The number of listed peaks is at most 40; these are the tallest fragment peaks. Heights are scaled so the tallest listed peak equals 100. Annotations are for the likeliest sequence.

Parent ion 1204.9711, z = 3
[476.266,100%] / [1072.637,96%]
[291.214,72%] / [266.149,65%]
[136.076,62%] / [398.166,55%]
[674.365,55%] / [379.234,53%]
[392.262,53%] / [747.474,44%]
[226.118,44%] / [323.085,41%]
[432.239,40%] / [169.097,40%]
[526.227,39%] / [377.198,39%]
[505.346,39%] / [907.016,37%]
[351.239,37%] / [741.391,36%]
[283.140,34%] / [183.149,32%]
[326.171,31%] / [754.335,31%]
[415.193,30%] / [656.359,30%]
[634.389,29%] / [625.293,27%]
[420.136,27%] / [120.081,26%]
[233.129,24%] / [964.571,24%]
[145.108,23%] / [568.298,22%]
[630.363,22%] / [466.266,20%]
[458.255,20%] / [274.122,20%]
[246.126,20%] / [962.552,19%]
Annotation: 120.081: imm(F) | 136.076: imm(Y) | 145.108: tag ion | 169.097: internal PA | 226.118: internal QP | 266.149: internal PPA | 283.140: internal PGQ | 291.214: y1 | 326.171: internal PLD | 377.198: b2 | 379.234: internal IPPA | 392.262: y2 | 398.166: internal PGQD | 458.255: b3-H2O | 466.266: internal PPAIS | 476.266: b3 | 505.346: y3 | 526.227: internal PGQDQ | 568.298: internal PLDLE | 625.293: internal PGQDQV | 634.389: y4 | 656.359: b5-H2O | 674.365: b5 | 747.474: y5 | 907.016: y15 2+ | 1072.637: y8
Suggested sequence: [iTRAQ4plex]-MTVPTPGQDQVEYPIPPAISFQPLDLELTK[iTRAQ4plex] 0.90
Formula: C160[13C]6H262N36[15N]2O49S | Backbone bonds with an ion: 10 of 29 | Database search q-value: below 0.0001 | Taxon: Mus musculus

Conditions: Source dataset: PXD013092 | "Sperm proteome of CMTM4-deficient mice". This one is from Mus musculus. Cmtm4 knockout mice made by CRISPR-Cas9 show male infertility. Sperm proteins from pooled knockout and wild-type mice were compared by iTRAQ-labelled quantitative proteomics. The sample: material: sperm; itraq mix: Cmtm4 knockout and wild type. Digestion: trypsin. The data come from Q Exactive.